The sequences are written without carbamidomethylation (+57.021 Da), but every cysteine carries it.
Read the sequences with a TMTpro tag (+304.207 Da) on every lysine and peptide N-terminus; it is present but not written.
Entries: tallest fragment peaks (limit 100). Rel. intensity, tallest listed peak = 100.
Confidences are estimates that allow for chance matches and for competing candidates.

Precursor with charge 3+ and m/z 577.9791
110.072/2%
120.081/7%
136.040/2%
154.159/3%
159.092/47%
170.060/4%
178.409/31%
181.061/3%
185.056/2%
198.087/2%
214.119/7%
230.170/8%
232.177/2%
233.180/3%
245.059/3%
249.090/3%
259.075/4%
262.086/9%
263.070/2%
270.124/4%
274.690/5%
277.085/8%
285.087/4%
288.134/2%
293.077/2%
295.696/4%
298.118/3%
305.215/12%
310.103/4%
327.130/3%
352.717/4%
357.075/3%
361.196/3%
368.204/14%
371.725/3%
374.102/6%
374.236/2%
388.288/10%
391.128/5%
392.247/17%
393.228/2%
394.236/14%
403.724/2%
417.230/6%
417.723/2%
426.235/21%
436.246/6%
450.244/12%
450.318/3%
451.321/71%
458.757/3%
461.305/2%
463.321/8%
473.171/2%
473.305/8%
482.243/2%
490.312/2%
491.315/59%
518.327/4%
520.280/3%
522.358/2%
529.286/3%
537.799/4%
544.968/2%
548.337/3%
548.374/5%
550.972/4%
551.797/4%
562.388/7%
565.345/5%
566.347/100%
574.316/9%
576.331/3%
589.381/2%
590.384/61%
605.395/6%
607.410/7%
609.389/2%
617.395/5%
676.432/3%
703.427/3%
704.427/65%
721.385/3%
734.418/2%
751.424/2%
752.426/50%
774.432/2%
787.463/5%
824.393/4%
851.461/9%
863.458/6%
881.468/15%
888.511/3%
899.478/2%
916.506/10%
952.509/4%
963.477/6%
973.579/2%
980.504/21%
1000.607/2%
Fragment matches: 451.321 = y1 +K, 566.347 = y2 +D, 752.426 = y3 +W, 881.468 = y4 +E, 392.247 = b1 +S, 491.315 = b2 +V, 590.384 = b3 +V, 704.427 = b4 +N, 851.461 = b5 +M(+15.99), 980.504 = b6 +E, 548.337 = y2-H2O, 734.418 = y3-H2O, 368.204 = y3-NH3(2+), 863.458 = y4-H2O, 473.305 = b2-H2O, 787.463 = b5-CH4SO, 916.506 = b6-CH4SO, 963.477 = b6-NH3, 463.321 = a2, 562.388 = a3, 676.432 = a4, 952.509 = a6, 214.119 = VN internal, 249.090 = M(+15.99)E-CO internal, 259.075 = M(+15.99)E-H2O internal, 262.086 = NM(+15.99) internal, 277.085 = M(+15.99)E internal, 391.128 = NM(+15.99)E internal, 159.092 = W immonium, 305.215 = whole tag
Top hit: SVVNM(+15.99)EWDK
Chance of being right: 0.99
Modifications: oxidation on M5
Theoretical neutral mass: 1730.9159 Da
Precursor error: -0.2 ppm
Bonds covered: 8 of 8
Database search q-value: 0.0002

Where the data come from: Species sampled: Homo sapiens. Sample conditions: strain: HCT116; material: cell lysate; extract: soluble fraction after 48-58 °C heat gradient; multiplexed treatments: water control, O-acetyl-ADP-ribose, ADP-ribose, nicotinamide, NAD, AMP (1 mM each). Protein digestion was performed with trypsin. Instrument: Orbitrap Fusion Lumos (fragmentation by HCD).